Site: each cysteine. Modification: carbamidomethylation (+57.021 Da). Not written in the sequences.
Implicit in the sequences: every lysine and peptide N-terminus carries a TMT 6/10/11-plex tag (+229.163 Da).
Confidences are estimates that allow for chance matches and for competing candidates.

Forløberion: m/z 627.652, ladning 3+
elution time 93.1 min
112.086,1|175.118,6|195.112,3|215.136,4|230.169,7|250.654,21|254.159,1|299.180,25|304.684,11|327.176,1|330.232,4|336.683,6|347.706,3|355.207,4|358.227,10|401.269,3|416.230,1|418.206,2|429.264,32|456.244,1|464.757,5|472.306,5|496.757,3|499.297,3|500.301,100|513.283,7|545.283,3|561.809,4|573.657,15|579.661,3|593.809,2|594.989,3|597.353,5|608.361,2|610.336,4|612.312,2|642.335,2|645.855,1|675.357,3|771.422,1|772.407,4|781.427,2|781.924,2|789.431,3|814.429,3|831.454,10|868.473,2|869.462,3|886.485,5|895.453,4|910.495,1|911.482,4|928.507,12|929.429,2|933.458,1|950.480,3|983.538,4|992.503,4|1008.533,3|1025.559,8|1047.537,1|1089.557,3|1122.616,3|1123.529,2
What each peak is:
m/z 175.118: y1 +R
m/z 336.683: y5^2
m/z 358.227: b1 +Q
m/z 429.264: b2 +A
m/z 500.301: b3 +A
m/z 597.353: b4 +P
m/z 355.207: y3-64
m/z 608.361: y5-64
m/z 304.684: y5-64^2
m/z 895.453: y8-98
m/z 929.429: y8-64
m/z 992.503: y9-98
m/z 496.757: y9-98^2
m/z 1089.557: y10-98
m/z 1123.529: y10-64
m/z 545.283: y10-98^2
m/z 593.809: y11-98^2
m/z 642.335: y12-98^2
m/z 1025.559: b9-17
m/z 330.232: a1
m/z 401.269: a2
m/z 472.306: a3
m/z 594.989: parent-98^3
m/z 195.112: internal-PP
m/z 254.159: internal-PR
m/z 112.086: imm. R-17
m/z 230.169: whole tag
Top candidate: QAAPPPPPGS[+79.9663]PRPM[+15.9949]R - firm, 99%
Modifications: phosphorylation on S10 and oxidation on M14; Explained intensity: 58%; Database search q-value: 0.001; Source protein: Uncharacterized protein (CHLRE_03g168000v5, A0A2K3DWV8); Position in protein: 378-392; Precursor neutral mass: 1879.934 Da; Order not fixed by the main ion series: P5-S10, P11-M14

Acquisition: Sample organism: Chlamydomonas reinhardtii. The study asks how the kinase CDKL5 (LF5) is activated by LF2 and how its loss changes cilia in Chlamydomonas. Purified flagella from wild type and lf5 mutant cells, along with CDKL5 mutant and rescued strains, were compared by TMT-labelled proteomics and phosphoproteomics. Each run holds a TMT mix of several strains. Conditions of this sample: method: TMT 6-plex, Q Exactive Plus. Digest: trypsin. Tandem mass spectra were obtained by HCD.